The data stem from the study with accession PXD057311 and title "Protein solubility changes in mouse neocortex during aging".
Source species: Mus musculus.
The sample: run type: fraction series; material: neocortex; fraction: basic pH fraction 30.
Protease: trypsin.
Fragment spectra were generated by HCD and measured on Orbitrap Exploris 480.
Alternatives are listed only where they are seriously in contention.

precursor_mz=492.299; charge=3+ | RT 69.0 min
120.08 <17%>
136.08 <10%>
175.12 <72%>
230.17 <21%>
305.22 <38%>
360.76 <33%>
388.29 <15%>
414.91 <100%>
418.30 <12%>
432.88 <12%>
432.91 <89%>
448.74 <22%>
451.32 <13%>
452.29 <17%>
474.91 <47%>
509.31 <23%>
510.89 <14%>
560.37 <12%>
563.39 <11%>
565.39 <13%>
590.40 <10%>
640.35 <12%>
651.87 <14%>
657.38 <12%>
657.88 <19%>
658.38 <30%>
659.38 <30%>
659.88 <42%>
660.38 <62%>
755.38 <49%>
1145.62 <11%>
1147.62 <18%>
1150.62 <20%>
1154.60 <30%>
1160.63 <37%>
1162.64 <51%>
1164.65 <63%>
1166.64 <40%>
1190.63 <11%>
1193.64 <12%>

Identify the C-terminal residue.
Arginine, symbol R.

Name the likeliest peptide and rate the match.
(+304.21)-FGMDLK(+304.21)R (0.95)

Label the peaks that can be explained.
y1 (175.12), y3++ (360.76), b1 (452.29), b2 (509.31), b3 (640.35), b4 (755.38), y2-NH3 (590.40), imm(F) (120.08), intact tag (305.22)

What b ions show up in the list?
b1, b2, b3 and b4.

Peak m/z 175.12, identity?
What appears at m/z 175.12 is y1, namely the last residue (R), charge 1+.

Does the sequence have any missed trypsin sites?
The count is 1, after K6.

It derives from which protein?
Large ribosomal subunit protein bL28m (Mrpl28, Q9D1B9), residues 157 to 163.